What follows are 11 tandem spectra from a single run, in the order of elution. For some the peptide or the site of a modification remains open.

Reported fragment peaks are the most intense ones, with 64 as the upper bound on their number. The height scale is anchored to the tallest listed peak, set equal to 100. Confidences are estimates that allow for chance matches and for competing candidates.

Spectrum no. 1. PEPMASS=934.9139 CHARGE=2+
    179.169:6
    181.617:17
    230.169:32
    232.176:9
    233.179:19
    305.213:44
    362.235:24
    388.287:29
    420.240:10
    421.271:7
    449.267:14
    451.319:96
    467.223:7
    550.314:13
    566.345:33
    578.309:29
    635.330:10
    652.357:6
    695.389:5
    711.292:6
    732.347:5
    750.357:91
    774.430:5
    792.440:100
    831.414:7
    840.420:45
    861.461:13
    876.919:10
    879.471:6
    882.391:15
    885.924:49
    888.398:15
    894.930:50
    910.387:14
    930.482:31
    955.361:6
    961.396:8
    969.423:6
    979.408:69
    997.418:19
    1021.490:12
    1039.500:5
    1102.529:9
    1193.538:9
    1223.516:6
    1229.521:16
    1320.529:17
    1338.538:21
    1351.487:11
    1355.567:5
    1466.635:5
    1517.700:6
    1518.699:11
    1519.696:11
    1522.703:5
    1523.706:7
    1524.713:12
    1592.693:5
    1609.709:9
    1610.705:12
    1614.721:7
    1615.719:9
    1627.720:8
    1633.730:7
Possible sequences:
  (tmtpro)-GSEGDC(cam)S(ph)PEDK(tmtpro) (confidence 0.99)
Mods: a TMTpro tag on the N-terminus, carbamidomethylation on C6, phosphorylation on S7 and a TMTpro tag on K11; Precursor error: -1.3 ppm; Protein match: G patch domain-containing protein 8 (GPATCH8, Q9UKJ3); Protein positions: 1075-1085
Ions assigned: y1 (451.319); y2 (566.345); y3 (695.389); y4 (792.440); b1 (362.235); b2 (449.267); b3 (578.309); b4 (635.330); b5 (750.357); b6 (910.387); y4-H2O (774.430); y5-H3PO4 (861.461); y6-H3PO4 (1021.490); y8-H3PO4 (1193.538); b5-H2O (732.347); b7-H3PO4 (979.408); b10-H3PO4 (1320.529); a2 (421.271); a3 (550.314); a6 (882.391); precursor-H3PO4 2+ (885.924); cleaved tag (305.213)

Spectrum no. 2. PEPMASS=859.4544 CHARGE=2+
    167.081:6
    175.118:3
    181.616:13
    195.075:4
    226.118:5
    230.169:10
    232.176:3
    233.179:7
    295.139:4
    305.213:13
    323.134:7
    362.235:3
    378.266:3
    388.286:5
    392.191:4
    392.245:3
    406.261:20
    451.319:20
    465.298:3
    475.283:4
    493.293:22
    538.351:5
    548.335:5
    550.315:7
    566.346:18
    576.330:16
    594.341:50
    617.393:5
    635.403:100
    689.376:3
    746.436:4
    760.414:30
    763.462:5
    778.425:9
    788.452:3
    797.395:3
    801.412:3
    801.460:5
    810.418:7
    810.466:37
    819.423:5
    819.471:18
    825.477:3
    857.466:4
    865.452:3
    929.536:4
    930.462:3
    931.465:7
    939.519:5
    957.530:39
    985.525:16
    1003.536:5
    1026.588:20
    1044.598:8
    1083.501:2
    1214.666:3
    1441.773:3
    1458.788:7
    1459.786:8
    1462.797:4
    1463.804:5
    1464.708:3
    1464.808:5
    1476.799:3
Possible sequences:
  (tmtpro)-TSTPS(ph)PQPSK(tmtpro) (confidence 0.98)
Mods: a TMTpro tag on the N-terminus, phosphorylation on S5 and a TMTpro tag on K10; Precursor error: -0.1 ppm; Protein match: Structural maintenance of chromosomes protein 5 (SMC5, Q8IY18); Protein positions: 8-17
Ions assigned: y1 (451.319); y2 (538.351); y3 (635.403); y4 (763.462); b1 (406.261); b2 (493.293); b3 (594.341); b7 (1083.501); y3-H2O (617.393); y4-NH3 (746.436); y6-H3PO4 (929.536); y7-H3PO4 (1026.588); y9-H3PO4 (1214.666); b2-H2O (475.283); b3-H2O (576.330); b5-H3PO4 (760.414); b6-H3PO4 (857.466); b7-H3PO4 (985.525); a1 (378.266); a2 (465.298); a3 (566.346); precursor-H3PO4 2+ (810.466); int. PQ (226.118); cleaved tag (305.213)

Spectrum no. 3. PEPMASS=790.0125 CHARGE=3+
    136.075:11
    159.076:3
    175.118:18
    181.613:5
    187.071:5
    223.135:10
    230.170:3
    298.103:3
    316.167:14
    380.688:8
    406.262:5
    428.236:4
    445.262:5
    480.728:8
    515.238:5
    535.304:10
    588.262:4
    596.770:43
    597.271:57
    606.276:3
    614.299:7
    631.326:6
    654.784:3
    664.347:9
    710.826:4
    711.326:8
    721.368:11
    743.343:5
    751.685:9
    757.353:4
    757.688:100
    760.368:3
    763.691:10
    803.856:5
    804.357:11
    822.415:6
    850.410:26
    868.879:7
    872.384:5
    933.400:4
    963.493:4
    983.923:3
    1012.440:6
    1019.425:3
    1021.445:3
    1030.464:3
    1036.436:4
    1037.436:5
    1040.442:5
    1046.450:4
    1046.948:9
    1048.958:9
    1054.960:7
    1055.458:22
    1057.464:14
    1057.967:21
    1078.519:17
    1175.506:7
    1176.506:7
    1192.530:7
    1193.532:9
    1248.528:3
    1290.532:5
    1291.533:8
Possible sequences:
  (tmtpro)-TEEGEIDYS(ph)AEEGENRR (confidence 0.99)
Mods: a TMTpro tag on the N-terminus and phosphorylation on S9; Precursor error: -1.3 ppm; Protein match: Heterogeneous nuclear ribonucleoprotein L-like (HNRNPLL, Q8WVV9); Protein positions: 27-43
Ions assigned: y1 (175.118); y3 (445.262); y3 2+ (223.135); y5 (631.326); y5 2+ (316.167); y6 (760.368); y6 2+ (380.688); y8 2+ (480.728); b1 (406.262); b2 (535.304); b3 (664.347); b4 (721.368); b5 (850.410); b6 (963.493); b7 (1078.519); y3-NH3 (428.236); y5-NH3 (614.299); y6-NH3 (743.343); y7-NH3 (872.384); y9-H3PO4 2+ (515.238); y10-H3PO4 (1192.530); y10-H3PO4 2+ (596.770); y12-H3PO4 2+ (710.826); y14-H3PO4 2+ (803.856); a5 (822.415); precursor-H3PO4 3+ (757.353); Imm-Y (136.075); y10-H3PO4 2+ isotope (597.271); y10-H3PO4 isotope (1193.532)

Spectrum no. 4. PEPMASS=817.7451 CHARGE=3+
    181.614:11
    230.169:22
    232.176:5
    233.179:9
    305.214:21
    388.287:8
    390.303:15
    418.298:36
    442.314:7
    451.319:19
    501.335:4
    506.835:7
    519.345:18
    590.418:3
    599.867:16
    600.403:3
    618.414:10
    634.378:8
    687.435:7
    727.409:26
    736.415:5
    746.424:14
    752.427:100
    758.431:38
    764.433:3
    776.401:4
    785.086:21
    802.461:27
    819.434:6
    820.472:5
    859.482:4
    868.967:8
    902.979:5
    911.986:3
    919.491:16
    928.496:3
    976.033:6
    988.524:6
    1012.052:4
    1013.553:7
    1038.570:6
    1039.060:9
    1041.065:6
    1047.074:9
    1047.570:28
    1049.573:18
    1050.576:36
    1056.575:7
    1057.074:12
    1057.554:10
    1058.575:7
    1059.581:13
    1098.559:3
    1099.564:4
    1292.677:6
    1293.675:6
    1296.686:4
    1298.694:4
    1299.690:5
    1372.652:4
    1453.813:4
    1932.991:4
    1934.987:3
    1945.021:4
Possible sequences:
  (tmtpro)-LTVS(ph)DGES(ph)GEEK(tmtpro)K(tmtpro) (confidence 0.99)
Mods: a TMTpro tag on the N-terminus, phosphorylation on S4, phosphorylation on S8, a TMTpro tag on K12 and a TMTpro tag on K13; Precursor error: -1.2 ppm; Protein match: Transcriptional regulator ATRX (ATRX, P46100); Protein positions: 1345-1357
Ions assigned: y1 (451.319); y2 2+ (442.314); y3 2+ (506.835); y5 2+ (599.867); y8 2+ (776.401); b1 (418.298); b2 (519.345); b3 (618.414); y6-H3PO4 2+ (634.378); y8-H3PO4 (1453.813); y8-H3PO4 2+ (727.409); b2-H2O (501.335); b3-H2O (600.403); b4-H3PO4 (687.435); b5-H3PO4 (802.461); b6-H3PO4 (859.482); b7-H3PO4 (988.524); a1 (390.303); a3 (590.418); precursor-H3PO4 3+ (785.086); cleaved tag (305.214)

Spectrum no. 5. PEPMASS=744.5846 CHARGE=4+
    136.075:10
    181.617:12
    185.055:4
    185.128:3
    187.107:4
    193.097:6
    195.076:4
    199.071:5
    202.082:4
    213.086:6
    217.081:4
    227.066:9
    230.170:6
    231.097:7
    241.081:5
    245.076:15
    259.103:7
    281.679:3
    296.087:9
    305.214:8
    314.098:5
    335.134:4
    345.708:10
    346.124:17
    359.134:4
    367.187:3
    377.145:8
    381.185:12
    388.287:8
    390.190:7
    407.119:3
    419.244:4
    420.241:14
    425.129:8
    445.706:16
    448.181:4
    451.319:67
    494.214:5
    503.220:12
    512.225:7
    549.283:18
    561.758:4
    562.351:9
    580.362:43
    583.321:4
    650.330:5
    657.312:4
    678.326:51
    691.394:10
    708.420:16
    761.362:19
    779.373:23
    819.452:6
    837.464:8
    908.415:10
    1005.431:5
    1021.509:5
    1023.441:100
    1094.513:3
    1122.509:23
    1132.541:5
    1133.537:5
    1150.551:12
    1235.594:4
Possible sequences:
  (tmtpro)-DEETEDVLASNGYES(ph)DEQEK(tmtpro) (confidence 0.90)
  (tmtpro)-DEETEDVLAS(ph)NGYESDEQEK(tmtpro) (confidence 0.05)
Positional isomers that this scan does not fully resolve.
Mods: a TMTpro tag on the N-terminus, phosphorylation on S15 and a TMTpro tag on K20; Precursor error: -0.3 ppm; Protein match: Syndetin (VPS50, Q96JG6); Protein positions: 532-551
Ions assigned, taking the likeliest candidate: y1 (451.319); y2 (580.362); y3 (708.420); y4 (837.464); b1 (420.241); b2 (549.283); b3 (678.326); b4 (779.373); b5 (908.415); b6 (1023.441); b7 (1122.509); b8 (1235.594); y2-H2O (562.351); y2-H2O 2+ (281.679); y3-NH3 (691.394); y3-H2O 2+ (345.708); y4-H2O (819.452); y6-H3PO4 (1021.509); y7-H3PO4 (1150.551); y8-H3PO4 2+ (657.312); b4-H2O (761.362); b6-H2O (1005.431); a3 (650.330); a7 (1094.513); int. LA (185.128); int. SN (202.082); int. ET-H2O (213.086); int. ED-CO (217.081); int. ED-H2O (227.066); int. ET (231.097); int. ED (245.076); int. SNG (259.103); int. NGY (335.134); int. TED (346.124); Imm-Y (136.075); cleaved tag (305.214)

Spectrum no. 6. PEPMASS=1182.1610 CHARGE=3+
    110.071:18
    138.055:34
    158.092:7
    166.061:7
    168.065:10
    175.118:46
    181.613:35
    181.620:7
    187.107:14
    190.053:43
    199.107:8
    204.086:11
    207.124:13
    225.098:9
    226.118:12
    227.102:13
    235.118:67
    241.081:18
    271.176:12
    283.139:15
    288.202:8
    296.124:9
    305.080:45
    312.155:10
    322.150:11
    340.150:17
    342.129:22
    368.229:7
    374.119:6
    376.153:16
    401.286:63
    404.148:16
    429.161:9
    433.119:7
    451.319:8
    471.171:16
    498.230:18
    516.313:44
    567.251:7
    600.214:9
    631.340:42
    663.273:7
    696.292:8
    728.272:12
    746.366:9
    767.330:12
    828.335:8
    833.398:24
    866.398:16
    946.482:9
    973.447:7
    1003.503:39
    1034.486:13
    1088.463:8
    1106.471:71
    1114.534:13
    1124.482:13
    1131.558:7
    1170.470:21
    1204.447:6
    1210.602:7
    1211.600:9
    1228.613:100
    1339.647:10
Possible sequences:
  (ac)-M(ox)DVAES(ph)PERDPHSPEDEEQPQGLSDDDILR (confidence 0.90)
  (ac)-M(ox)DVAESPERDPHS(ph)PEDEEQPQGLSDDDILR (confidence 0.10)
Positional isomers that this scan does not fully resolve.
Mods: acetylation on the N-terminus, oxidation on M1 and phosphorylation on S6; Precursor error: -0.3 ppm; Protein match: Zinc finger CCCH domain-containing protein 18 (ZC3H18, Q86VM9); Protein positions: 1-30
Ions assigned, taking the likeliest candidate: y1 (175.118); y2 (288.202); y3 (401.286); y4 (516.313); y5 (631.340); y6 (746.366); y7 (833.398); y8 (946.482); y9 (1003.503); y10 (1131.558); y11 (1228.613); b1 (190.053); b2 (305.080); b3 (404.148); y1-NH3 (158.092); y2-NH3 (271.176); y10-NH3 (1114.534); y11-H2O (1210.602); y12-NH3 (1339.647); b2-CH4SO (241.081); b3-CH4SO (340.150); b10-H3PO4 (1170.470); b10-CH4SO (1204.447); a3 (376.153); int. PE-CO (199.107); int. PH-CO (207.124); int. HS (225.098); int. QP (226.118); int. PE (227.102); int. PH (235.118); int. PQG (283.139); int. PHS (322.150); int. PED (342.129); int. EDE (374.119); int. SPED (429.161); int. SDDD (433.119); int. PEDE (471.171); int. PERD (498.230); int. PEDEE (600.214); int. PHSPED (663.273); int. PEDEEQ (728.272); Imm-H (110.071); y11-H2O isotope (1211.600)

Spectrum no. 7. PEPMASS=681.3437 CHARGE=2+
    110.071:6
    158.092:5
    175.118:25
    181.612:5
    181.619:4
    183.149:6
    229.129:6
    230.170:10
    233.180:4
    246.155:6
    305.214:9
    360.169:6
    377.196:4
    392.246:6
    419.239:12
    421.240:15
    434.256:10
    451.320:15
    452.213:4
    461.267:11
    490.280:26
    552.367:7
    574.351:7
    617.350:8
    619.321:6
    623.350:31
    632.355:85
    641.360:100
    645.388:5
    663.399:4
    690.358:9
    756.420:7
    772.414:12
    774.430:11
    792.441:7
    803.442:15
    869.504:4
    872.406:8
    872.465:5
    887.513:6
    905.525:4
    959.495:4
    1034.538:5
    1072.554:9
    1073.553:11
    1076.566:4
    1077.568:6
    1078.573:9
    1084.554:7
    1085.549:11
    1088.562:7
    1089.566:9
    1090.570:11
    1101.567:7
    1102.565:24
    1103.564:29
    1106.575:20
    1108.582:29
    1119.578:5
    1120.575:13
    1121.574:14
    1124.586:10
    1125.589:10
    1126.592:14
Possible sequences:
  (tmtpro)-SS(ph)LAELMAR (confidence 0.99)
Mods: a TMTpro tag on the N-terminus and phosphorylation on S2; Precursor error: -1.3 ppm; Protein match: Protein WWC3 (WWC3, Q9ULE0); Protein positions: 1080-1088
Ions assigned: y1 (175.118); y2 (246.155); y3 (377.196); y4 (490.280); y5 (619.321); y6 (690.358); y7 (803.442); b1 (392.246); b5 (872.406); y1-NH3 (158.092); y2-NH3 (229.129); y3-NH3 (360.169); y8-H3PO4 (872.465); b2-H3PO4 (461.267); b3-H3PO4 (574.351); b4-H3PO4 (645.388); b5-H3PO4 (774.430); b6-H3PO4 (887.513); precursor-H3PO4 2+ (632.355); cleaved tag (305.214)

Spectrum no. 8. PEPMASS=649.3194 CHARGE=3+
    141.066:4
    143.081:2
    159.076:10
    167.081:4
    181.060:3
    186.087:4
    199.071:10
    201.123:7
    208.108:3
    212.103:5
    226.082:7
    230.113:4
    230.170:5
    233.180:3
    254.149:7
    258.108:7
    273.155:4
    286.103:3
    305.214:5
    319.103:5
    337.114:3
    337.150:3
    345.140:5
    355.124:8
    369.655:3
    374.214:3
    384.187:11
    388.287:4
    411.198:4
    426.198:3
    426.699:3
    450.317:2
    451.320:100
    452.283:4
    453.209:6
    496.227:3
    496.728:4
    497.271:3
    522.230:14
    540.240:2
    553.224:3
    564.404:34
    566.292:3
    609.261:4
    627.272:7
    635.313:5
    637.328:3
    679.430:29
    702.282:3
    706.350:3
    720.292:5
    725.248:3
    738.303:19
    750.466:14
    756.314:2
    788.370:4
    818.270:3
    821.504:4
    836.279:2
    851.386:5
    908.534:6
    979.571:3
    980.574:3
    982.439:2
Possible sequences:
  (ac)-SSSS(ph)PTGQIASAADIK(tmtpro) (confidence 0.40)
  (ac)-SS(ph)SSPTGQIASAADIK(tmtpro) (confidence 0.20)
  (ac)-SSS(ph)SPTGQIASAADIK(tmtpro) (confidence 0.10)
  (ac)-S(ph)SSSPTGQIASAADIK(tmtpro) (confidence 0.10)
Positional isomers that this scan does not fully resolve.
Protein match: Homeobox protein SIX4 (SIX4, Q9UIU6); Protein positions: 2-17
Ions assigned, taking the likeliest candidate: y1 (451.320); y2 (564.404); y3 (679.430); y4 (750.466); y5 (821.504); y6 (908.534); y7 (979.571); b2-H2O (199.071); b3-H2O (286.103); b8-H3PO4 (756.314); b8-H2O (836.279); int. TG-H2O (141.066); int. AA (143.081); int. TG (159.076); int. GQ (186.087); int. ASA-H2O (212.103); int. ASA (230.113); int. AAD (258.108); int. SAAD (345.140); int. PTGQ (384.187); int. PTGQI (497.271); cleaved tag (305.214); y7 isotope (980.574)

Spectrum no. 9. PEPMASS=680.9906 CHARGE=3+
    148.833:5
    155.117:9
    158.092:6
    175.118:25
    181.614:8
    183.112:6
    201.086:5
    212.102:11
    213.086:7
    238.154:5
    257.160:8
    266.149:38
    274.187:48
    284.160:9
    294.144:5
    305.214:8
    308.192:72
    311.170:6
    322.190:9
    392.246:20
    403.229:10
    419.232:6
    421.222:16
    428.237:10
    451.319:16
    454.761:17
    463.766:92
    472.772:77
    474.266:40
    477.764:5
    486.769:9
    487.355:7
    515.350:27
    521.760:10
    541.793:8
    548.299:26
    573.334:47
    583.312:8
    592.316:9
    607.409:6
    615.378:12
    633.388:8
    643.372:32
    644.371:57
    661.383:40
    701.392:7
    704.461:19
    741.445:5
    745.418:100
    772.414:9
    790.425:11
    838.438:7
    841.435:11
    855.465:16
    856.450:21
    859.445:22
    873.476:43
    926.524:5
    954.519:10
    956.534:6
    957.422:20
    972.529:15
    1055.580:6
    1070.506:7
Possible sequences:
  (tmtpro)-SSS(ph)LES(ph)LQTAVAEVR (confidence 0.65)
  (tmtpro)-SS(ph)SLES(ph)LQTAVAEVR (confidence 0.35)
Positional isomers that this scan does not fully resolve.
Protein match: Partitioning defective 3 homolog B (PARD3B, Q8TEW8); Protein positions: 744-758
Ions assigned, taking the likeliest candidate: y1 (175.118); y2 (274.187); y3 (403.229); y4 (474.266); y5 (573.334); y6 (644.371); y7 (745.418); y8 (873.476); b1 (392.246); y1-NH3 (158.092); y2-NH3 (257.160); y8-H2O (855.465); y8-NH3 (856.450); y8-H2O 2+ (428.237); y10-H3PO4 (1055.580); b3-H3PO4 (548.299); b4-H3PO4 (661.383); b5-H3PO4 (790.425); b6-H3PO4 (957.422); b7-H3PO4 (1070.506); int. AE (201.086); cleaved tag (305.214)

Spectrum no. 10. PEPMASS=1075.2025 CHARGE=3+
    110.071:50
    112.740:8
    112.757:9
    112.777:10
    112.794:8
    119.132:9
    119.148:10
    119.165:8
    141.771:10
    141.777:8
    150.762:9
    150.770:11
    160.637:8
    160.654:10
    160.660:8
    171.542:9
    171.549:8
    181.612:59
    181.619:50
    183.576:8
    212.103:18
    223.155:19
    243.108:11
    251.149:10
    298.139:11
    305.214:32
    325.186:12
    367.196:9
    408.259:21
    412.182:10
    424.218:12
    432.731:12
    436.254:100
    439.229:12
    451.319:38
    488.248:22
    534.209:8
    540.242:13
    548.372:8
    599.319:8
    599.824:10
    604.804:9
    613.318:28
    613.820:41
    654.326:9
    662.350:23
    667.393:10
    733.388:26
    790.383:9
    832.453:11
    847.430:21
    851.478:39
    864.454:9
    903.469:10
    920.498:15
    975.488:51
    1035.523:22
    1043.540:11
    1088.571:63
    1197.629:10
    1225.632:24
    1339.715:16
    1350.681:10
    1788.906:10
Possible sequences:
  (tmtpro)-MPEANQLHLPNLNSQVDS(ph)PSSEK(tmtpro) (confidence 0.99)
Mods: a TMTpro tag on the N-terminus, phosphorylation on S18 and a TMTpro tag on K23; Precursor error: -0.6 ppm; Protein match: LIM and calponin homology domains-containing protein 1 (LIMCH1, Q9UPQ0); Protein positions: 733-755
Ions assigned: y1 (451.319); y3 (667.393); y5 (851.478); b1 (436.254); b3 (662.350); b4 (733.388); b5 (847.430); b6 (975.488); b7 (1088.571); b8 (1225.632); b8 2+ (613.318); y6-H3PO4 (920.498); y7-H3PO4 (1035.523); b8-NH3 2+ (604.804); a1 (408.259); a8 (1197.629); int. PN (212.103); int. LH-CO (223.155); int. NQ (243.108); int. LH (251.149); int. PEA (298.139); int. LPN (325.186); int. PEAN (412.182); int. PNLN (439.229); int. PEANQ (540.242); Imm-H (110.071); cleaved tag (305.214); b8 2+ isotope (613.820)

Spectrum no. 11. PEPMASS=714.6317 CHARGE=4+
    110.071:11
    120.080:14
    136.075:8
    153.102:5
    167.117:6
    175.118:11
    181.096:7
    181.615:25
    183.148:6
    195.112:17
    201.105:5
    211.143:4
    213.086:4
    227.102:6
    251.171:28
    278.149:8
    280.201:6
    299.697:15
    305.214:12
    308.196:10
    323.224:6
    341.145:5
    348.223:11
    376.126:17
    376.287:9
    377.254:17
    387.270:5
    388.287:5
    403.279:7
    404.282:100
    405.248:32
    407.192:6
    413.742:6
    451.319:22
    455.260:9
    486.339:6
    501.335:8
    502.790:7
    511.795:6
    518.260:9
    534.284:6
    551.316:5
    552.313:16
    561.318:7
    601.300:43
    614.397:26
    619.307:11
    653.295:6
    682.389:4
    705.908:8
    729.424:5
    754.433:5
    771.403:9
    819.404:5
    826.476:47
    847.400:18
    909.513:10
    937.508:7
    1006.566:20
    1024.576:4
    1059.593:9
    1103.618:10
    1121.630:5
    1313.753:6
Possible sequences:
  (tmtpro)-VPPPPETPMPPPLPPT(ph)PDQVIVR (confidence 0.99)
Mods: a TMTpro tag on the N-terminus and phosphorylation on T16; Precursor error: -1.8 ppm; Protein match: Splicing factor 3A subunit 1 (SF3A1, Q15459); Protein positions: 368-390
Ions assigned: y1 (175.118); y3 (387.270); y4 (486.339); y5 (614.397); y6 (729.424); y7 (826.476); y7 2+ (413.742); y10 2+ (601.300); b1 (404.282); b2 (501.335); y8-H3PO4 (909.513); y8-H3PO4 2+ (455.260); y9-H3PO4 (1006.566); y10-H3PO4 (1103.618); y10-H3PO4 2+ (552.313); y12-H3PO4 (1313.753); y13-H3PO4 2+ (705.908); y14-H3PO4 2+ (754.433); a1 (376.287); int. PP-CO (167.117); int. PL-CO (183.148); int. PP (195.112); int. PL (211.143); int. PD (213.086); int. PE (227.102); int. PPL (308.196); int. PDQ (341.145); int. PPT(ph) (376.126); int. PPPL (405.248); int. PPPPE (518.260); int. PPPPET (619.307); int. PPETPM (653.295); cleaved tag (305.214)

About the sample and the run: Taxonomy: Homo sapiens. The study asks how inhibition of Aurora kinase B with barasertib changes protein phosphorylation in wild-type and Cdh1 mutant RPE1 cells. Conditions were multiplexed with TMT16 labelling, and phosphopeptides were enriched and analysed; both runs hold the pooled labelled mix. Recorded for this sample: strain: RPE1; material: cells; tmt mix: wild type and Cdh1 mutant, barasertib and untreated. Cleaved with trypsin. Fragmentation: HCD; instrument: Orbitrap Eclipse.